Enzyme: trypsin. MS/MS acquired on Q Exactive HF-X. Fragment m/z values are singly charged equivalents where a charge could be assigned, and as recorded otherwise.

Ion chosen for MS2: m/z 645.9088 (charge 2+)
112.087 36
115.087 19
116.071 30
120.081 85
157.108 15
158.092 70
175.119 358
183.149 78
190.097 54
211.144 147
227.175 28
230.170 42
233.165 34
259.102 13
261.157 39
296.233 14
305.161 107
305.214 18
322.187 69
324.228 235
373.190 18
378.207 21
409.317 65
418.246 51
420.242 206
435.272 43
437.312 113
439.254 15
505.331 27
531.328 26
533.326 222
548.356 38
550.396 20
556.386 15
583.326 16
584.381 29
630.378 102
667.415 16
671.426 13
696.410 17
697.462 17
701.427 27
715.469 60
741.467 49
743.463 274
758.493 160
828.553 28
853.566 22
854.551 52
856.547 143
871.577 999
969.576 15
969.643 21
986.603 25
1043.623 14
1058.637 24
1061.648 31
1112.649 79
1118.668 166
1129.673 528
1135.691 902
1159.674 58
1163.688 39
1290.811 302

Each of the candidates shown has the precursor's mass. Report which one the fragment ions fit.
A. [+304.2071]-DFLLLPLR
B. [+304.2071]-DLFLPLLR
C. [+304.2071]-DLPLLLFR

C, sequence [+304.2071]-DLPLLLFR. The matched b and y ions number 3 for A, 5 for B and 11 for C.

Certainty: very high, 99%
Peak assignments: 112.087 [imm. R-NH3]; 120.081 [imm. F]; 157.108 [y1-H2O]; 158.092 [y1-NH3]; 175.119 [y1]; 183.149 [int LP-CO]; 211.144 [int LP]; 227.175 [int LL]; 305.161 [y2-NH3]; 305.214 [whole tag]; 322.187 [y2]; 324.228 [int LPL]; 418.246 [y3-NH3]; 420.242 [b1]; 435.272 [y3]; 437.312 [int LPLL]; 505.331 [a2]; 531.328 [y4-NH3]; 533.326 [b2]; 548.356 [y4]; 584.381 [int PLLLF]; 630.378 [b3]; 715.469 [a4]; 741.467 [y6-NH3]; 743.463 [b4]; 758.493 [y6]; 828.553 [a5]; 854.551 [y7-NH3]; 856.547 [b5]; 871.577 [y7]; 1290.811 [p]